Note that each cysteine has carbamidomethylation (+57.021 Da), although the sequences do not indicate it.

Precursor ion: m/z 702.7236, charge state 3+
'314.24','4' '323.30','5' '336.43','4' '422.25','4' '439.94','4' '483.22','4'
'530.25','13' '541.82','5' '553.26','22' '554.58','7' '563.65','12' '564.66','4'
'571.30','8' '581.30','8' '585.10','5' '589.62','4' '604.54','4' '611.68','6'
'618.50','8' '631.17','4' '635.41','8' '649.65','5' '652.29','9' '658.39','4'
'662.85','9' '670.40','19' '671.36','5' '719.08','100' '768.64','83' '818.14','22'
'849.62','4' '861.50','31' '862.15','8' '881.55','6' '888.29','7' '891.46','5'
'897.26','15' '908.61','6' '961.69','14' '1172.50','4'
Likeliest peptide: ALEASVVPTRPGLAVDPASGAK
Conf.: 90%
PTMs: none | Theoretical neutral mass: 2105.1481 Da | Intensity explained: 72% | Backbone bonds with an ion: 9 of 21 | Protein: Zinc finger C2HC-type containing 1B (ZC2HC1B, A0A8D1DCC3) | Protein positions: 188-209 | Taxon: Sus scrofa | Precursor neutral mass: 2105.149 Da
What each peak is: [(719.08, "y(15)(2+)"), (768.64, "y(16)(2+)"), (861.50, "y(18)(2+)"), (818.14, "y(17)(2+)"), (553.26, "b(6)-H2O"), (670.40, "b(7) or y(14)(2+)"), (897.26, "y(19)(2+)"), (961.69, "y(20)(2+)"), (530.25, "y(6)"), (652.29, "b(7)-H2O"), (571.30, "b(6)"), (581.30, "b(12)-NH3(2+) or b(12)-H2O(2+)"), (323.30, "y(7)(2+)"), (541.82, "y(12)(2+)"), (314.24, "b(3)")]

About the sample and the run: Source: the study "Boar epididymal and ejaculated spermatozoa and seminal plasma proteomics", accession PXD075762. Source organism: Sus scrofa domesticus. The proteins underwent trypsin digestion. The mass spectrometer used was LTQ Orbitrap Velos, with CID as the fragmentation method. MS2 resolution: low (0.5 m/z tolerance).